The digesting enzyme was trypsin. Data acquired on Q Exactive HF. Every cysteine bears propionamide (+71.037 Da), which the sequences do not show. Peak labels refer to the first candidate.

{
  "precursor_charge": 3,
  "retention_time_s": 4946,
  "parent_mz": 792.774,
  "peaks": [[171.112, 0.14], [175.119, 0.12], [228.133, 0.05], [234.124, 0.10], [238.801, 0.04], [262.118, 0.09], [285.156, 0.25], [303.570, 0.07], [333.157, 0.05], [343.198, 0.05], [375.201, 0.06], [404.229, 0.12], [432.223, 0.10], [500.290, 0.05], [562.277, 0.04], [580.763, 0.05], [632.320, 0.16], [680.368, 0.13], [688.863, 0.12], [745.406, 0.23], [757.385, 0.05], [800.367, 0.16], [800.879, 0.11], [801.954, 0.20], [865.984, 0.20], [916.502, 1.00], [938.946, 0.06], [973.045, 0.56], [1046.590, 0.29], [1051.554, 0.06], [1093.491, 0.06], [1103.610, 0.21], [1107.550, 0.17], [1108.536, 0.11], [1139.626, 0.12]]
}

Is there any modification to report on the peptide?
No.

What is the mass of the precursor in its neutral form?
The calculation (m/z − 1.00728) × 3 returns 2375.300 Da.

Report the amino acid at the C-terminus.
Arginine, symbol R.

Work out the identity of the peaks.
171.11 [b2], 175.12 [y1], 234.12 [int(NF-CO)], 262.12 [int(NF)], 285.16 [b3], 333.16 [int(ANF)], 343.20 [int(ITQ)], 375.20 [int(NFI)], 404.23 [a4], 432.22 [b4], 632.32 [y12++], 680.37 [y6], 688.86 [y13++], 745.41 [y14++], 757.39 [b7-NH3], 801.95 [y15++], 865.98 [y16++], 916.50 [y17++], 973.05 [y18++], 1046.59 [y19++], 1103.61 [y20++], 1107.55 [y11]

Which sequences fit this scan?
VANFITQILLRPGASDLTGSFR (prob. 0.99)

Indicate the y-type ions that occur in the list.
y1, y6, y11, y12, y13, y14, y15, y16, y17, y18, y19 and y20.

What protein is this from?
Dolichol-phosphate mannosyltransferase subunit 1 (DPM1, Q1JQ93), residues 167 to 188.

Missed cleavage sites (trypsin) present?
No missed cleavages.